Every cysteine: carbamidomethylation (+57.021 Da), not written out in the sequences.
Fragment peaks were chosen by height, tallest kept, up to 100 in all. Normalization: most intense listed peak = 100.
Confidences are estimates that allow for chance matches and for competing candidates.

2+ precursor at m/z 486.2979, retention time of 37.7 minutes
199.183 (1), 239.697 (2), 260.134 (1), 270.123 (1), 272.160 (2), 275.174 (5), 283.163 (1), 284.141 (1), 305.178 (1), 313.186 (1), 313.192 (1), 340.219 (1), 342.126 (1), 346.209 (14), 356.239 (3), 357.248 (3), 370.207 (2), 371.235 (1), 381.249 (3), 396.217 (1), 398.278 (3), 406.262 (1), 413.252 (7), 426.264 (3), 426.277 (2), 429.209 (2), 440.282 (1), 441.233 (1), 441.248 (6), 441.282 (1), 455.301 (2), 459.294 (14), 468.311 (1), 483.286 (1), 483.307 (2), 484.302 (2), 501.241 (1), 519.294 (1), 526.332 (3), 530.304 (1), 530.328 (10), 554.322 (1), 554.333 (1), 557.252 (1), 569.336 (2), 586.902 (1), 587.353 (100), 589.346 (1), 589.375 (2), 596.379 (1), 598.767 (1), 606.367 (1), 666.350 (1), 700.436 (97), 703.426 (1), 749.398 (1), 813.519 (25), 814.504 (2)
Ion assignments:
* 272.160 = b3
* 275.174 = y3
* 313.186 = int. GAIA
* 346.209 = y4
* 459.294 = y5
* 530.328 = y6
* 587.353 = y7
* 700.436 = y8
* 813.519 = y9
Hits: {"SAILGAIAGAK": "99%"}
Theoretical neutral mass: 970.5811 Da
Share of listed intensity explained: 76%
Bond coverage: 7 of 10
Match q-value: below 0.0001
Measured neutral mass: 970.581 Da
Order not fixed by the main ion series: S1-A2, G9-K11

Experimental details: The sample derives from Chryseobacterium nematophagum. Recorded for this sample: material: culture supernatant (secreted proteins); time: overnight culture; extract: TCA precipitation. Proteins were proteolysed with trypsin. Acquired on timsTOF HT.